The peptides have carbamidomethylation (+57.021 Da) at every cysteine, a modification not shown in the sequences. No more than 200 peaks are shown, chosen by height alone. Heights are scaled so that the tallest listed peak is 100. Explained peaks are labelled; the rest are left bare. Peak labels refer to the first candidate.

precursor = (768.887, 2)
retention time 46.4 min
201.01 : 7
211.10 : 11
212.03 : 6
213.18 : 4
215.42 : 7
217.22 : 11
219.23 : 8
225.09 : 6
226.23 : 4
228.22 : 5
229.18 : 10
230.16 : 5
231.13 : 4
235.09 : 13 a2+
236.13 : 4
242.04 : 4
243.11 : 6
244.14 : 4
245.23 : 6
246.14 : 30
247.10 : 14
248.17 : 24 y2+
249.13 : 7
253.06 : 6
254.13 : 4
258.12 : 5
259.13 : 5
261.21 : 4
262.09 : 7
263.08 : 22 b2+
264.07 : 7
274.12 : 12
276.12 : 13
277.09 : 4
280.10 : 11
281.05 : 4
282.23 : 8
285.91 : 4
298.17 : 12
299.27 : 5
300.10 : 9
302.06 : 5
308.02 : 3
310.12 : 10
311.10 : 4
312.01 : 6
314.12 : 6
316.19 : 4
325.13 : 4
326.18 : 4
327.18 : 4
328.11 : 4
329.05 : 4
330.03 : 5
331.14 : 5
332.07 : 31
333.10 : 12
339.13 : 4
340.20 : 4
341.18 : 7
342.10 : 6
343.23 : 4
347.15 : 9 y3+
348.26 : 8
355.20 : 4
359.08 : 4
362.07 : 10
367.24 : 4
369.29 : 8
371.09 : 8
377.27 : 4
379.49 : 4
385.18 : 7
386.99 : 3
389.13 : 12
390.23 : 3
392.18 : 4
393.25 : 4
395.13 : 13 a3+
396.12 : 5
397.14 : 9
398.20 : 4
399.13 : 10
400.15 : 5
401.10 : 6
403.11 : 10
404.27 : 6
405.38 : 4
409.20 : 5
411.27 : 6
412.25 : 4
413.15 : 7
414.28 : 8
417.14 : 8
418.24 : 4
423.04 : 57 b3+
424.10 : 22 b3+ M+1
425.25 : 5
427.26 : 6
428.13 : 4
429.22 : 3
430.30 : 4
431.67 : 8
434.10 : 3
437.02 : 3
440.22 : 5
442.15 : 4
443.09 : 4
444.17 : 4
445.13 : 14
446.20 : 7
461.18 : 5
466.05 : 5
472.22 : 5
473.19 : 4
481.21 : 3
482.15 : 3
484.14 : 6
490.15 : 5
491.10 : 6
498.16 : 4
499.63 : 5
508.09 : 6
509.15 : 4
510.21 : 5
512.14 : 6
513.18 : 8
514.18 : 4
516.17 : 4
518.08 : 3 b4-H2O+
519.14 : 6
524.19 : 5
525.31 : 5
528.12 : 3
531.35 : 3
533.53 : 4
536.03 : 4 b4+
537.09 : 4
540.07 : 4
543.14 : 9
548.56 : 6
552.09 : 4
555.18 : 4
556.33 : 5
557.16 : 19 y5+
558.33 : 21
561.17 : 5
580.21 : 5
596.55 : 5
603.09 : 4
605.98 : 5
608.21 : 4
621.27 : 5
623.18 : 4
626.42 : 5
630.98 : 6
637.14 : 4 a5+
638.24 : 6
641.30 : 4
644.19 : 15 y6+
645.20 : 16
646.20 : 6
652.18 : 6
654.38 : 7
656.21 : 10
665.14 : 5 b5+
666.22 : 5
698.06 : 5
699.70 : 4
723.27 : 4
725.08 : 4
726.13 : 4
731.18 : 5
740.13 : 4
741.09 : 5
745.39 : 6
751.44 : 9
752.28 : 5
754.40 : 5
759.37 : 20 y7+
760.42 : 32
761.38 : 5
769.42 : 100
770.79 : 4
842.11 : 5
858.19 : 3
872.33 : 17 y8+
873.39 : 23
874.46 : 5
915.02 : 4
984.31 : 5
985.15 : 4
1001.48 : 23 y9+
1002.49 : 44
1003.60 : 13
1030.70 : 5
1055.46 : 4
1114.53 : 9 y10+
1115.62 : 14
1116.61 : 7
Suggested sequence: FDCIEIDSPLVTK [99%]
Mods: only the fixed ones | Molecular formula: C68H109N15O23S | Bond coverage: 9 of 12 | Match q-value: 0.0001 | Protein's organism: Bacillus subtilis | Stretches of unproven order: F1-D2, P9-L10, T12-K13

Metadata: In terms of species, the sample is from Bacillus subtilis subsp. subtilis NCIB 3610 = ATCC 6051 = DSM 10. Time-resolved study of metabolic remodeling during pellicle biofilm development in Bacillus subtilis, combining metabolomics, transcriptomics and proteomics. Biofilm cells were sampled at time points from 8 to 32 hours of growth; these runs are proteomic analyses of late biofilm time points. Recorded for this sample: strain: NCIB 3610; material: pellicle biofilm cells; time: 28 h. Protease for the digest: trypsin. The method of fragmentation was HCD. The fragment scans are low resolution (about ±0.5 m/z).